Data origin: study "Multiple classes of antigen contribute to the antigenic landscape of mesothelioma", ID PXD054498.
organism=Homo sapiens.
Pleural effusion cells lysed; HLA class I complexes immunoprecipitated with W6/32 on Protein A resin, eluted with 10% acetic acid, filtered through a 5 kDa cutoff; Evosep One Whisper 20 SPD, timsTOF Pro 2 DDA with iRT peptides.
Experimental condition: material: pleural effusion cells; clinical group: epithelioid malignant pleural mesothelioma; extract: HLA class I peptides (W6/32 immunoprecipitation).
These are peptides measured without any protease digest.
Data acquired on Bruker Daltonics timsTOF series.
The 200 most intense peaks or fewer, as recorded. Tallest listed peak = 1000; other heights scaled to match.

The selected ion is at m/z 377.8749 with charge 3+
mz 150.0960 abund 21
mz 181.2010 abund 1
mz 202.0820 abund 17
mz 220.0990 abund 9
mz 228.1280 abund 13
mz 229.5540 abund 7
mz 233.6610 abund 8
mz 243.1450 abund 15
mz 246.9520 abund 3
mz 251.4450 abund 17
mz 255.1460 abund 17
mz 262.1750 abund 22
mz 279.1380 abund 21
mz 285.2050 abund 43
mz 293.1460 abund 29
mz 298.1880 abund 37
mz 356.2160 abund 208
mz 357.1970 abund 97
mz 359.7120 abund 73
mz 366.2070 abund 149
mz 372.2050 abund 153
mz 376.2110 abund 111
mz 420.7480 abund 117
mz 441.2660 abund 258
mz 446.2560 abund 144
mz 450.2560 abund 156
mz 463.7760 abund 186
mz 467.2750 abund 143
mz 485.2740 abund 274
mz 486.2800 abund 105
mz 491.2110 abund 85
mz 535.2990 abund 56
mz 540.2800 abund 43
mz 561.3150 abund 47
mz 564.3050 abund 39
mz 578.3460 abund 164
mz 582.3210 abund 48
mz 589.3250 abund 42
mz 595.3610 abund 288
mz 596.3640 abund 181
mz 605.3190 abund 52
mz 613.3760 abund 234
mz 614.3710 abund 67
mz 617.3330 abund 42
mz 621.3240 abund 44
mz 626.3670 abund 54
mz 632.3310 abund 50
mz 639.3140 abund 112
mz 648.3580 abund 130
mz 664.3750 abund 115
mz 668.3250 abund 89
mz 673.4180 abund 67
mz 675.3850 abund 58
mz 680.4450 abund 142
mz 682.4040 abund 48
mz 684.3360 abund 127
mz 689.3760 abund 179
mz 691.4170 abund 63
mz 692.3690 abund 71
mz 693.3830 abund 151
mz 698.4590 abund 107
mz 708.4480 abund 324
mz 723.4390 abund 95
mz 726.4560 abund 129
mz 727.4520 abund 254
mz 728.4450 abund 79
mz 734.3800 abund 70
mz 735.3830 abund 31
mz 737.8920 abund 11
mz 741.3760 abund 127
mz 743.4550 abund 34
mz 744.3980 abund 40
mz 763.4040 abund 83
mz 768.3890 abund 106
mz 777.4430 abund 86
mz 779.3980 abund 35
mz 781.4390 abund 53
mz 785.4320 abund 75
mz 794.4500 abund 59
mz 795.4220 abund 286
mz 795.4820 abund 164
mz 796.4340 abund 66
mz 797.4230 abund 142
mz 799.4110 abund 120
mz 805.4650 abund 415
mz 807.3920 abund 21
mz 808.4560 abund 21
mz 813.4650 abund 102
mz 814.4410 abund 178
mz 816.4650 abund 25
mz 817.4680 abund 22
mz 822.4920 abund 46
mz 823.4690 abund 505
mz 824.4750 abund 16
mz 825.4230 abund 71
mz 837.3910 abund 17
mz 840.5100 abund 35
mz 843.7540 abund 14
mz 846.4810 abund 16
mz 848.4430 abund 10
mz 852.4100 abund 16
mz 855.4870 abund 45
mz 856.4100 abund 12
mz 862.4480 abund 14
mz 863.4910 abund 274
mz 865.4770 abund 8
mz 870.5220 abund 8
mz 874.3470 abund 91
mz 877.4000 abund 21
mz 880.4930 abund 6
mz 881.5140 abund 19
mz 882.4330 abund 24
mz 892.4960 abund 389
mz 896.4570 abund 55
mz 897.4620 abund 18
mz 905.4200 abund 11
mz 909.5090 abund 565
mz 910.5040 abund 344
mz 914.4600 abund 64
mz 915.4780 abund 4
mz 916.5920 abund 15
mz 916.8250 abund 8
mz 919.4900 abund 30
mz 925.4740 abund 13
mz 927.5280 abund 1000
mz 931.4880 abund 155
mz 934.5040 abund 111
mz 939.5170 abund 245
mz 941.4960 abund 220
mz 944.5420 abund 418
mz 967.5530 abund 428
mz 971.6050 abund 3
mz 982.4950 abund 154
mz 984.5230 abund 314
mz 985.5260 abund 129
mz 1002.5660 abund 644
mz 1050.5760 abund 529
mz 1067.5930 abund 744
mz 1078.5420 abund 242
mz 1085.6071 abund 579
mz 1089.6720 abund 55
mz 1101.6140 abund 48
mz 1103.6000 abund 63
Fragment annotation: 1002.57: y8, 357.20: b3, 485.27: b4, 243.15: b4(2+), 613.38: b5, 726.46: b6, 840.51: b7, 420.75: b7(2+), 927.53: b8, 467.28: b4-H2O, 595.36: b5-H2O, 298.19: b5-H2O(2+), 708.45: b6-H2O, 822.49: b7-H2O, 823.47: b7-NH3, 909.51: b8-H2O, 698.46: a6, 372.21: precursor-NH3(3+), 486.28: b4 isotope, 596.36: b5-H2O isotope, 614.37: b5 isotope, 824.48: b7-NH3 isotope, 910.50: b8-H2O isotope
Match: EARKKINSW
Est. probability: 99%
Modifications: none | Formula: C50H82N16O14 | Theoretical neutral mass: 1130.6196 Da | Error: -14.8 ppm | Bonds covered: 7 of 8 | Species: Homo sapiens | Neutral mass: 1130.603 Da